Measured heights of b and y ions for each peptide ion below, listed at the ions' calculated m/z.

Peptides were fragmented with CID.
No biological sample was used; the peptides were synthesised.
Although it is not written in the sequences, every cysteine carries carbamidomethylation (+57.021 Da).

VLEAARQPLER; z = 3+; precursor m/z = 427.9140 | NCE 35
591.833 (I=110) (y_10++)
535.291 (I=999) (y_9++)
514.298 (I=20) (y_4)
470.770 (I=100) (y_8++)
435.251 (I=30) (y_7++)
384.722 (I=20) (b_7++)
342.202 (I=20) (b_3)
213.160 (I=110) (b_2)

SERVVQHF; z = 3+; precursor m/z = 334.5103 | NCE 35
699.378 (I=30) (b_6)
530.272 (I=110) (y_4)
472.251 (I=140) (b_4)
457.746 (I=490) (y_7++)
431.204 (I=250) (y_3)
418.722 (I=220) (b_7++)
393.224 (I=999) (y_6++)
373.183 (I=50) (b_3)
315.174 (I=40) (y_5++)
303.145 (I=30) (y_2)
286.164 (I=130) (b_5++)
265.640 (I=60) (y_4++)
236.629 (I=40) (b_4++)
217.082 (I=120) (b_2)
187.095 (I=10) (b_3++)
166.086 (I=120) (y_1)

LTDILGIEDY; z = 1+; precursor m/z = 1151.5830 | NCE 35
970.509 (I=999) (b_9)
937.451 (I=50) (y_8)
855.482 (I=430) (b_8)
822.424 (I=80) (y_7)
726.440 (I=859) (b_7)
709.340 (I=390) (y_6)
613.356 (I=340) (b_6)
596.256 (I=120) (y_5)
556.334 (I=480) (b_5)
539.235 (I=70) (y_4)
443.250 (I=190) (b_4)
426.151 (I=120) (y_3)
330.166 (I=20) (b_3)

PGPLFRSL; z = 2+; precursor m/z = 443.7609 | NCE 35
789.462 (I=230) (y_7)
755.420 (I=180) (b_7)
732.440 (I=290) (y_6)
635.388 (I=80) (y_5)
522.303 (I=290) (y_4)
512.287 (I=30) (b_5)
395.235 (I=90) (y_7++)
378.214 (I=240) (b_7++)
375.235 (I=60) (y_3)
366.724 (I=999) (y_6++)
365.218 (I=50) (b_4)
334.698 (I=40) (b_6++)
252.134 (I=30) (b_3)
219.134 (I=10) (y_2)
155.081 (I=90) (b_2)
132.102 (I=50) (y_1)

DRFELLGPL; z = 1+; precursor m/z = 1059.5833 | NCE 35
944.556 (I=999) (y_8)
928.489 (I=50) (b_8)
831.436 (I=150) (b_7)
788.455 (I=10) (y_7)
774.414 (I=80) (b_6)
661.330 (I=40) (b_5)
548.246 (I=80) (b_4)

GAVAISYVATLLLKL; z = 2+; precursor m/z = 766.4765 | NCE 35
1400.851 (I=30) (b_14)
1304.819 (I=20) (y_12)
1272.756 (I=669) (b_13)
1233.782 (I=60) (y_11)
1159.672 (I=160) (b_12)
1120.698 (I=80) (y_10)
1046.588 (I=70) (b_11)
1033.666 (I=40) (y_9)
933.504 (I=100) (b_10)
870.602 (I=60) (y_8)
832.456 (I=120) (b_9)
737.966 (I=370) (y_14++)
702.447 (I=60) (y_13++)
700.929 (I=599) (b_14++)
700.497 (I=999) (y_6)
662.351 (I=60) (b_7)
652.913 (I=110) (y_12++)
617.394 (I=120) (y_11++)
599.449 (I=60) (y_5)
560.852 (I=20) (y_10++)
517.336 (I=20) (y_9++)
499.287 (I=50) (b_6)
486.365 (I=50) (y_4)
435.805 (I=20) (y_8++)
412.255 (I=100) (b_5)
386.271 (I=10) (y_7++)
373.281 (I=40) (y_3)
299.171 (I=50) (b_4)
260.197 (I=90) (y_2)
228.134 (I=10) (b_3)

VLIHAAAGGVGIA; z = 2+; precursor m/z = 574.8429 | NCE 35
946.547 (I=300) (b_11)
889.525 (I=140) (b_10)
823.442 (I=10) (y_10)
790.457 (I=30) (b_9)
733.436 (I=30) (b_8)
686.383 (I=10) (y_9)
676.414 (I=60) (b_7)
605.377 (I=40) (b_6)
544.309 (I=50) (y_7)
534.340 (I=20) (b_5)
530.319 (I=999) (b_12++)
525.309 (I=20) (y_12++)
473.272 (I=280) (y_6)
468.767 (I=10) (y_11++)
463.303 (I=20) (b_4)
445.266 (I=30) (b_10++)
416.250 (I=20) (y_5)
359.229 (I=10) (y_4)
260.160 (I=30) (y_3)

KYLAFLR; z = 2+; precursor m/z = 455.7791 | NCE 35
782.456 (I=999) (y_6)
736.439 (I=30) (b_6)
623.355 (I=20) (b_5)
619.393 (I=787) (y_5)
506.309 (I=313) (y_4)
476.287 (I=40) (b_4)
435.271 (I=131) (y_3)
405.250 (I=50) (b_3)
391.732 (I=20) (y_6++)
292.166 (I=81) (b_2)
288.203 (I=30) (y_2)
175.119 (I=61) (y_1)

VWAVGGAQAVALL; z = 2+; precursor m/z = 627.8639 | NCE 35
1155.652 (I=43) (y_12)
1123.626 (I=213) (b_12)
1010.542 (I=999) (b_11)
969.573 (I=43) (y_11)
939.505 (I=617) (b_10)
898.536 (I=128) (y_10)
840.436 (I=128) (b_9)
799.467 (I=298) (y_9)
769.399 (I=128) (b_8)
742.446 (I=43) (y_8)
685.424 (I=43) (y_7)
641.341 (I=85) (b_7)
614.387 (I=191) (y_6)
570.303 (I=170) (b_6)
513.282 (I=191) (b_5)
486.329 (I=128) (y_5)
456.261 (I=213) (b_4)
415.292 (I=85) (y_4)
357.192 (I=128) (b_3)
316.223 (I=191) (y_3)
286.155 (I=64) (b_2)
245.186 (I=128) (y_2)

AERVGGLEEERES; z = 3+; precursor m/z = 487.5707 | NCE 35
812.426 (I=210) (b_8)
778.321 (I=290) (y_6)
695.334 (I=50) (y_12++)
683.383 (I=639) (b_7)
678.331 (I=440) (b_12++)
649.279 (I=999) (y_5)
630.813 (I=320) (y_11++)
613.810 (I=150) (b_11++)
570.299 (I=120) (b_6)
552.762 (I=40) (y_10++)
535.759 (I=160) (b_10++)
520.236 (I=509) (y_4)
513.278 (I=60) (b_5)
503.228 (I=40) (y_9++)
474.717 (I=30) (y_8++)
471.238 (I=480) (b_9++)
456.257 (I=150) (b_4)
446.206 (I=100) (y_7++)
406.717 (I=709) (b_8++)
391.194 (I=250) (y_3)
389.664 (I=230) (y_6++)
357.188 (I=150) (b_3)
342.195 (I=330) (b_7++)
325.143 (I=110) (y_5++)
260.622 (I=10) (y_4++)
235.092 (I=30) (y_2)
228.632 (I=20) (b_4++)
201.087 (I=70) (b_2)

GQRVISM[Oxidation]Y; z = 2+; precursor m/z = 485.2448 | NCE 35
788.408 (I=320) (b_7)
784.402 (I=80) (y_6)
641.373 (I=190) (b_6)
628.301 (I=80) (y_5)
554.341 (I=999) (b_5)
529.233 (I=90) (y_4)
456.734 (I=10) (y_7++)
441.257 (I=130) (b_4)
416.149 (I=779) (y_3)
394.708 (I=519) (b_7++)
342.188 (I=100) (b_3)
329.117 (I=250) (y_2)
186.087 (I=20) (b_2)
182.081 (I=120) (y_1)

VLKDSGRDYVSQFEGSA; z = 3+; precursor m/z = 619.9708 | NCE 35
987.442 (I=16) (y_9)
884.929 (I=952) (b_16++)
879.918 (I=47) (y_16++)
871.463 (I=47) (b_8)
841.413 (I=999) (b_15++)
824.378 (I=47) (y_8)
823.376 (I=172) (y_15++)
812.902 (I=796) (b_14++)
759.329 (I=156) (y_14++)
756.436 (I=62) (b_7)
748.381 (I=796) (b_13++)
725.310 (I=250) (y_7)
701.815 (I=109) (y_13++)
674.846 (I=265) (b_12++)
658.299 (I=78) (y_12++)
638.278 (I=31) (y_6)
629.789 (I=31) (y_11++)
610.817 (I=375) (b_11++)
600.335 (I=296) (b_6)
567.301 (I=671) (b_10++)
543.314 (I=125) (b_5)
510.219 (I=140) (y_5)
456.282 (I=47) (b_4)
436.235 (I=47) (b_8++)
363.151 (I=62) (y_4)
234.108 (I=47) (y_3)
213.160 (I=31) (b_2)

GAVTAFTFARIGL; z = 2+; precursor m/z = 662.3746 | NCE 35
1192.647 (I=75) (b_12)
1135.626 (I=415) (b_11)
1096.615 (I=113) (y_10)
1022.542 (I=999) (b_10)
995.567 (I=132) (y_9)
924.530 (I=641) (y_8)
866.441 (I=283) (b_9)
795.404 (I=264) (b_8)
777.462 (I=622) (y_7)
676.414 (I=396) (y_6)
648.335 (I=189) (b_7)
633.864 (I=113) (y_12++)
598.345 (I=94) (y_11++)
596.827 (I=905) (b_12++)
568.317 (I=245) (b_11++)
548.811 (I=132) (y_10++)
547.287 (I=320) (b_6)
529.346 (I=603) (y_5)
511.775 (I=754) (b_10++)
498.287 (I=19) (y_9++)
462.769 (I=38) (y_8++)
458.309 (I=565) (y_4)
400.219 (I=170) (b_5)
329.182 (I=57) (b_4)
302.207 (I=302) (y_3)
228.134 (I=38) (b_3)
189.123 (I=19) (y_2)